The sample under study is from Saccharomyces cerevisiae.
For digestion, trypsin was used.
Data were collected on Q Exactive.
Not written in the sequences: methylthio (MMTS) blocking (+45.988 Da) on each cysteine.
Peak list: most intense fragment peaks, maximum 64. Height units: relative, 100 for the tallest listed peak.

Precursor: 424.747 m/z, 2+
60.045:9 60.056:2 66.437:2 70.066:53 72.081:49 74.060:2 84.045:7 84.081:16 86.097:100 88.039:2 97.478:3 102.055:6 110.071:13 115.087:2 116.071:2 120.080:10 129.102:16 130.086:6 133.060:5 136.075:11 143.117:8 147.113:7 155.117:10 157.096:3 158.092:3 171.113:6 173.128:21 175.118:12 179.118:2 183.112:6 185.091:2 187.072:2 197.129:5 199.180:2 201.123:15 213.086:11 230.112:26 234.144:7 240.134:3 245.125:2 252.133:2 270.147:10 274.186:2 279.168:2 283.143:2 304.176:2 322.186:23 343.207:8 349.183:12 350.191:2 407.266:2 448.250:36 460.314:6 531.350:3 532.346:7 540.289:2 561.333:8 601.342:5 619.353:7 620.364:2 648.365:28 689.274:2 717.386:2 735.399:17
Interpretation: LSSIVSSR
Assignment confidence: very strong
Other possibilities: nothing close
Mods: none
Chemical formula: C35H65N11O13
Intensity explained: 50%
Cleavages seen: 6 of 7
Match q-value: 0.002
Fragment annotation:
  175.118 y1
  349.183 y3
  448.250 y4
  561.333 y5
  648.365 y6
  735.399 y7
  201.123 b2
  158.092 y1-NH3
  245.125 y2-NH3
  717.386 y7-H2O
  183.112 b2-H2O
  270.147 b3-H2O
  173.128 a2
  60.045 immonium S
  72.081 immonium V
  86.097 immonium L/I